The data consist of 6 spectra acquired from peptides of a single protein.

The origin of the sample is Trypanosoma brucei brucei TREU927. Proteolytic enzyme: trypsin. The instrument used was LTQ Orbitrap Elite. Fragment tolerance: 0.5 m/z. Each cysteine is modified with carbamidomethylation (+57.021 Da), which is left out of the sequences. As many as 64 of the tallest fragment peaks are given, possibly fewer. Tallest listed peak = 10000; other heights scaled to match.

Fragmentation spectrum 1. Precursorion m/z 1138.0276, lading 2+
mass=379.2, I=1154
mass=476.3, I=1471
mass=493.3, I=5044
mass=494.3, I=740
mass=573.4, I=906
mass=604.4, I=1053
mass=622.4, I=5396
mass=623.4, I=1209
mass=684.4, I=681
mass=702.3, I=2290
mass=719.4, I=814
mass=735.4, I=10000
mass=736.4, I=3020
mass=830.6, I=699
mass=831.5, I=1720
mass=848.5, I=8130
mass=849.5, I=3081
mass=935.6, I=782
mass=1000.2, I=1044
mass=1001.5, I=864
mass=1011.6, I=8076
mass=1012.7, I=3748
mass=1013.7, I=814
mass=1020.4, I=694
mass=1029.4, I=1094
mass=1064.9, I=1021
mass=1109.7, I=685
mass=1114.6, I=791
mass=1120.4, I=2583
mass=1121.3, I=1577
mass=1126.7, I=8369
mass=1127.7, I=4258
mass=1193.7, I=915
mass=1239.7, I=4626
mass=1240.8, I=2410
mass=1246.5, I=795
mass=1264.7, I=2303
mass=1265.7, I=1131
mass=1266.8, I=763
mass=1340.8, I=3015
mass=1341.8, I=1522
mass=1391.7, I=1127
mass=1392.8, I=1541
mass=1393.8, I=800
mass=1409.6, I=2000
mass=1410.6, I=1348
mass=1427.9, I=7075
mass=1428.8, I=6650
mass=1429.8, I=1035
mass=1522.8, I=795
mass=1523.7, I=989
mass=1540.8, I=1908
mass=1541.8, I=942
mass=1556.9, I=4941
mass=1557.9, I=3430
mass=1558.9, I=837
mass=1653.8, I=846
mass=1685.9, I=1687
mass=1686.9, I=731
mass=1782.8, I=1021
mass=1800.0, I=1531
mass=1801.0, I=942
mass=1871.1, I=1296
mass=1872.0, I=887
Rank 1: FAGEANEESTLDYLLENFGR
Estimated probability: 99%
Could also be: none
Explained peaks: y3 379.2, y4 493.3, y5 622.4, y6 735.4, y7 848.5, y8 1011.6, y9 1126.7, y10 1239.7, y11 1340.8, y12 1427.9, y13 1556.9, y14 1685.9, y15 1800.0, y16 1871.1, y18++ 1029.4, y19++ 1064.9, b5 476.3, b7 719.4, b9 935.6, b12 1264.7, b14 1540.8, b15 1653.8, y5-H2O 604.4, y9-NH3 1109.7, b6-NH3 573.4, b7-NH3 702.3, b12-H2O 1246.5, b13-H2O 1409.6, b14-H2O 1522.8, b14-NH3 1523.7, b8-NH3 or y7-NH3 831.5, y4 M+1 494.3, y5 M+1 623.4, y6 M+1 736.4, y7 M+1 849.5, y8 M+1 1012.7, y9 M+1 1127.7, y10 M+1 1240.8, b12 M+1 1265.7, y11 M+1 1341.8, b13-H2O M+1 1410.6, y12 M+1 1428.8, b14 M+1 1541.8, y13 M+1 1557.9, y14 M+1 1686.9, y15 M+1 1801.0, y16 M+1 1872.0

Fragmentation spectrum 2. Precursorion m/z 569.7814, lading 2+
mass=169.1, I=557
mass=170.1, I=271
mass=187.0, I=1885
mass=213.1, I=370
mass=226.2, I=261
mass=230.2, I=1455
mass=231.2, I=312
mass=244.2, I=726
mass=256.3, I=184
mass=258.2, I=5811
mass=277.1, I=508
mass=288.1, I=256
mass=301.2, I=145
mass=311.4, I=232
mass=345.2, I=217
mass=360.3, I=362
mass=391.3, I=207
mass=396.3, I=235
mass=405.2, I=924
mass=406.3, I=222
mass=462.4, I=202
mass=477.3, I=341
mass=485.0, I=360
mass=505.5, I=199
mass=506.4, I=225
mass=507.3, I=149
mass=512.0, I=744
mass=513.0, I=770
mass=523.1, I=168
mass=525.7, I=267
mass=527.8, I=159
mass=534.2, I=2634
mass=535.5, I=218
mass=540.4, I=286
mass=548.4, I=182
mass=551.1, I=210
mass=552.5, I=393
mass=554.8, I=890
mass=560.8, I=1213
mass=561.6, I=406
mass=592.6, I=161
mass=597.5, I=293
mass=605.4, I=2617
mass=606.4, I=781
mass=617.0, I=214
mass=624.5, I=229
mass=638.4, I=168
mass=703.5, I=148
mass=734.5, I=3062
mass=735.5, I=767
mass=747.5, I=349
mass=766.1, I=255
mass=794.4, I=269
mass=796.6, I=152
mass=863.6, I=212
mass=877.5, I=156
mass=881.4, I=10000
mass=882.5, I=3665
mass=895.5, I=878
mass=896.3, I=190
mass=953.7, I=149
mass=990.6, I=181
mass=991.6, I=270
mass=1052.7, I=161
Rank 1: AWFEPYTPK
Estimated probability: 99%
Could also be: none
Explained peaks: y2 244.2, y3 345.2, y5 605.4, y6 734.5, y7 881.4, b2 258.2, b3 405.2, b4 534.2, b6 794.4, b7 895.5, y2-H2O 226.2, a2 230.2, a4 506.4, precursor-H2O++ 560.8, b3 M+1 406.3, y5 M+1 606.4, y6 M+1 735.5, y7 M+1 882.5, b7 M+1 896.3

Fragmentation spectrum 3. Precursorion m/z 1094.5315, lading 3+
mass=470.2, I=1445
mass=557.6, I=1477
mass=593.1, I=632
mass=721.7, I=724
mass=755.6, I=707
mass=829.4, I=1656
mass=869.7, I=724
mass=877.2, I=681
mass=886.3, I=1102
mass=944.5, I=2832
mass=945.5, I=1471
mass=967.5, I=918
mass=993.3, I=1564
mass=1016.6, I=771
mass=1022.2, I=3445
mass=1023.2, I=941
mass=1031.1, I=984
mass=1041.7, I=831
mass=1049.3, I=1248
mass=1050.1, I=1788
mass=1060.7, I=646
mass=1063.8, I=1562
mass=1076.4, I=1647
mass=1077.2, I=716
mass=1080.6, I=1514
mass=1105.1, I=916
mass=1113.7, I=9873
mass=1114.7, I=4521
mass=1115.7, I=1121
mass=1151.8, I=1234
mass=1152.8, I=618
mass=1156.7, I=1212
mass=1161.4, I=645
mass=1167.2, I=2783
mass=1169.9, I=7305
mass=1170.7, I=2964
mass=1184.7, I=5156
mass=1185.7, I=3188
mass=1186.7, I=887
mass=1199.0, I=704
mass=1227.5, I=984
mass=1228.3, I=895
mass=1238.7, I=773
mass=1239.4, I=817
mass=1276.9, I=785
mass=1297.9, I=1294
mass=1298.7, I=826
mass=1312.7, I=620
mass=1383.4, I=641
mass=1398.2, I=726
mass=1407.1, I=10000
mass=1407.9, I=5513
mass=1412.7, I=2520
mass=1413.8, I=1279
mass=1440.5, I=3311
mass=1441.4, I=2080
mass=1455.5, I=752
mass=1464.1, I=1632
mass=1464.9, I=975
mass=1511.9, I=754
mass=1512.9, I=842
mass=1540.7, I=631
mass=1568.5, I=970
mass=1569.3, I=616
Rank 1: FAHNPYVDPDGVEVTEVDIAPFNTHEQIK
Estimated probability: 99%
Could also be: none
Explained peaks: y6 755.6, y8 1016.6, y9 1113.7, y9++ 557.6, y10 1184.7, y10++ 593.1, y11 1297.9, y12 1412.7, y13 1511.9, y19++ 1063.8, y21++ 1169.9, y22++ 1227.5, y23++ 1276.9, y25++ 1407.1, y26++ 1464.1, y27+++ 1022.2, b4 470.2, b7 829.4, b8 944.5, b10 1156.7, b12 1312.7, b13++ 721.7, b14 1540.7, b16++ 886.3, b18++ 993.3, b19++ 1049.3, b25++ 1383.4, b28++ 1568.5, b16-H2O++ 877.2, b8 M+1 945.5, y9 M+1 1114.7, y10 M+1 1185.7, y11 M+1 1298.7, y12 M+1 1413.8, y13 M+1 1512.9

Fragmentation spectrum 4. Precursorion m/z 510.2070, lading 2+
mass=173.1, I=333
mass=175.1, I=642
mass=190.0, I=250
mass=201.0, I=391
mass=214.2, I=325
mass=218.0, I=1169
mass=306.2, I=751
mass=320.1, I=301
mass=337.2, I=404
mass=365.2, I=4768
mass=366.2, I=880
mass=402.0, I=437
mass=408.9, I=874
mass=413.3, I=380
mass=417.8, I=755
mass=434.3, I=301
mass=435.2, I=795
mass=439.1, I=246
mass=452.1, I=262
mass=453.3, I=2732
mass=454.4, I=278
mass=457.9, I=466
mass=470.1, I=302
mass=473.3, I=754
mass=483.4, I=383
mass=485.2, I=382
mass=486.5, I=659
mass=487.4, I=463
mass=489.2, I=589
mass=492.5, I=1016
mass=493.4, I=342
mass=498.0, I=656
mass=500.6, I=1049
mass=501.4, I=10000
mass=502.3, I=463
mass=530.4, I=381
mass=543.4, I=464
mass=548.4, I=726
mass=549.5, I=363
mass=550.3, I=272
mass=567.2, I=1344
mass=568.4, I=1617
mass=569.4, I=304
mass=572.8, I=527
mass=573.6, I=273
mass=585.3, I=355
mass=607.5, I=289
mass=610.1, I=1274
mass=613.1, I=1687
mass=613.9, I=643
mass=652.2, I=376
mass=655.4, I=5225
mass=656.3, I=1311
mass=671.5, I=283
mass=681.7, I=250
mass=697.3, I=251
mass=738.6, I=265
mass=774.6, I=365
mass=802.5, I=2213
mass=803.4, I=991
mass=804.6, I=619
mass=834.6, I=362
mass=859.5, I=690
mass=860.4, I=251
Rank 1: CGFSDFMR
Estimated probability: 99%
Could also be: none
Explained peaks: y1 175.1, y2 306.2, y3 453.3, y4 568.4, y5 655.4, y6 802.5, y7 859.5, b2 218.0, b3 365.2, b4 452.1, b5 567.2, a3 337.2, precursor-H2O++ 501.4, b3 M+1 366.2, y3 M+1 454.4, y4 M+1 569.4, y5 M+1 656.3, y6 M+1 803.4, y7 M+1 860.4

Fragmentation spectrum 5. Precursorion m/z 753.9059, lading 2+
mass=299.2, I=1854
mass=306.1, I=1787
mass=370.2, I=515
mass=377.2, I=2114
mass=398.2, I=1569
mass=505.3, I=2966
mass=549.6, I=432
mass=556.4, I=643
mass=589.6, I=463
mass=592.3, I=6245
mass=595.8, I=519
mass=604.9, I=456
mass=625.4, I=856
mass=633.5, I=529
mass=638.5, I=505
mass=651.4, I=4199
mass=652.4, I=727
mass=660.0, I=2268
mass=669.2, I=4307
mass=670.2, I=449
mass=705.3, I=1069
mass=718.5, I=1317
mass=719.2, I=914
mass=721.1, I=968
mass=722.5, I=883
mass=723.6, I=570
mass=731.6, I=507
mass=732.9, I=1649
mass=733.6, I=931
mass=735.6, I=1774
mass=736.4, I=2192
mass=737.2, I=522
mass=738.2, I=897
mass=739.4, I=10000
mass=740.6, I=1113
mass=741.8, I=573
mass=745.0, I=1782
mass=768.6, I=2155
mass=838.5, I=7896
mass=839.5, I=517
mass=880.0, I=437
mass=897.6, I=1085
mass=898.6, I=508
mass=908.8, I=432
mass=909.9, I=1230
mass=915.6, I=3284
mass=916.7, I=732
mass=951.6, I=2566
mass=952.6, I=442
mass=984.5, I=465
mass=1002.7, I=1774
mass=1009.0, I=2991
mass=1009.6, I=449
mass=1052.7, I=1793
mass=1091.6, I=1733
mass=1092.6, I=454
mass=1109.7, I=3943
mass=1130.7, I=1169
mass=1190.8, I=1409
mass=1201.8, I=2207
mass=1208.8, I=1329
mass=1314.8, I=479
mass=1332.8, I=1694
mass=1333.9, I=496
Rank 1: GLQVGTLVFSQAMR
Estimated probability: 99%
Could also be: none
Explained peaks: y2 306.1, y3 377.2, y4 505.3, y5 592.3, y6 739.4, y7 838.5, y8 951.6, y9 1052.7, y10 1109.7, y11 1208.8, y11++ 604.9, y12++ 669.2, b3 299.2, b4 398.2, b6 556.4, b8 768.6, b9 915.6, b10 1002.7, b11 1130.7, b12 1201.8, b13 1332.8, y6-NH3 722.5, y10-H2O 1091.6, y12-H2O++ 660.0, b7-H2O 651.4, b9-H2O 897.6, b10-H2O 984.5, b13-H2O 1314.8, a4 370.2, precursor-H2O++ 745.0, y7 M+1 839.5, b9 M+1 916.7, y8 M+1 952.6, b13 M+1 1333.9

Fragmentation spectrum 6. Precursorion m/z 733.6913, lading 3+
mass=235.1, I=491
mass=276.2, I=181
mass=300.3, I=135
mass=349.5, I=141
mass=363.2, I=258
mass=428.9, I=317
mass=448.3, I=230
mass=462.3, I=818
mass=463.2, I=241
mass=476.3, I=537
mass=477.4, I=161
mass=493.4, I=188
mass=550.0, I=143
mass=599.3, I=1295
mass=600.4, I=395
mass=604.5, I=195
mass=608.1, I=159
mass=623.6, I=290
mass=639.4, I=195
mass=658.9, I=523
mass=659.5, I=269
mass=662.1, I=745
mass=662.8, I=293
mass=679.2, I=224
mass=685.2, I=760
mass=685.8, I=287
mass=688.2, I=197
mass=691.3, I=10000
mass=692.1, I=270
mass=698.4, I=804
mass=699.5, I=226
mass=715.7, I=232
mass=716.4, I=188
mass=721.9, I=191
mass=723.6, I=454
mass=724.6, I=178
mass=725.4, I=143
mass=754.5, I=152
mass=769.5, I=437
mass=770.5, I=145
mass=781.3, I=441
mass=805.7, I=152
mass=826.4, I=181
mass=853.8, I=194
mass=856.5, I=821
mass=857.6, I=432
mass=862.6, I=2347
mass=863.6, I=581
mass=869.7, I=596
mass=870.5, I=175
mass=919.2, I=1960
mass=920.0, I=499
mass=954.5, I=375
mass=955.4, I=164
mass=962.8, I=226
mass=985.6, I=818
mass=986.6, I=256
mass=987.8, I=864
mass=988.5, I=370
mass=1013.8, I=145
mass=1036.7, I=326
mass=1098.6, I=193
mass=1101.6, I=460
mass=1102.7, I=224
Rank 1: GAPHLYDAEFLESAVHWTR
Estimated probability: 99%
Could also be: none
Explained peaks: y3 462.3, y4 599.3, y5 698.4, y6 769.5, y7 856.5, y7++ 428.9, y8 985.6, y9 1098.6, y10++ 623.6, y12++ 723.6, y14++ 862.6, y15++ 919.2, y16++ 987.8, y17+++ 691.3, b4 363.2, b5 476.3, b9 954.5, b10 1101.6, a5 448.3, y3 M+1 463.2, b5 M+1 477.4, y4 M+1 600.4, y5 M+1 699.5, y6 M+1 770.5, y7 M+1 857.6, b9 M+1 955.4, y8 M+1 986.6, b10 M+1 1102.7

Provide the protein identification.
Uncharacterized protein (Tb10.70.7650, Q38CI0).

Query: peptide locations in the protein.
AWFEPYTPK (63-71), GAPHLYDAEFLESAVHWTR (113-131), GLQVGTLVFSQAMR (160-173), FAHNPYVDPDGVEVTEVDIAPFNTHEQIK (216-244), CGFSDFMR (372-379), FAGEANEESTLDYLLENFGR (449-468).

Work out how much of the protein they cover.
They account for 99 of the protein's 541 residues (18%).